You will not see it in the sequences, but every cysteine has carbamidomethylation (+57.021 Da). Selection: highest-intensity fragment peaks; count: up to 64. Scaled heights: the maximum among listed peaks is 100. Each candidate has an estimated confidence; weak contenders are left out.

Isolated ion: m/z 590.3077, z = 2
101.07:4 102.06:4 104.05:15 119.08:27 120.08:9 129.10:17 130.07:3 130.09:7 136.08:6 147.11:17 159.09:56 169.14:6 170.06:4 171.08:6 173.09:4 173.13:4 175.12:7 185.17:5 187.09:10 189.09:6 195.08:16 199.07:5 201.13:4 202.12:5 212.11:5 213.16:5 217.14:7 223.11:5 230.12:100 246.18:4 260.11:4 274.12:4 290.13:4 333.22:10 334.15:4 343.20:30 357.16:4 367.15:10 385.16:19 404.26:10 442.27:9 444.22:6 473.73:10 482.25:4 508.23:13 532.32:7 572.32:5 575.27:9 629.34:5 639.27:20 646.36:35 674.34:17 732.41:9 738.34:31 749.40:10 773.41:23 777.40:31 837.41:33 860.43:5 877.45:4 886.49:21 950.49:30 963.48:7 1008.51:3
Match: TQIVVMGM(ox)ER 98%
Formula: C48H86N14O16S2; Matched intensity: 47%; Bond coverage: 6 of 9; Protein match: Component of an iron-sulfur oxidase (lutB, A0A1D2KNF7); Protein positions: 236-245; Protein's organism: Brochothrix thermosphacta
Peak annotations: {"Q immonium": 101.07, "E immonium": 102.06, "M immonium": 104.05, "y1": 175.12, "a2": 202.12, "b2-18": 212.11, "b2": 230.12, "b3": 343.20, "b4": 442.27, "y4-64": 444.22, "y4": 508.23, "y5-64": 575.27, "y5": 639.27, "y6-64": 674.34, "y6": 738.34, "y7-64": 773.41, "y7": 837.41, "y8-64": 886.49, "y8": 950.49}
Another precursor seems to contribute: ESWMNQASVK, charge 2, m/z 590.29; its peaks: y1 147.11, y2 246.18, y3 333.22, y4 404.26, y5 532.32, y6 646.36, y7 777.40, y8 963.48

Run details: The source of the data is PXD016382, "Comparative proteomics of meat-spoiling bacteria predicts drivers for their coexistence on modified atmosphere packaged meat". Experimental condition: material: bacterial cells; medium: meat simulation medium; time: exponential growth phase. Protein digestion was performed with trypsin. Fragment spectra were generated by HCD and measured on Q Exactive HF-X.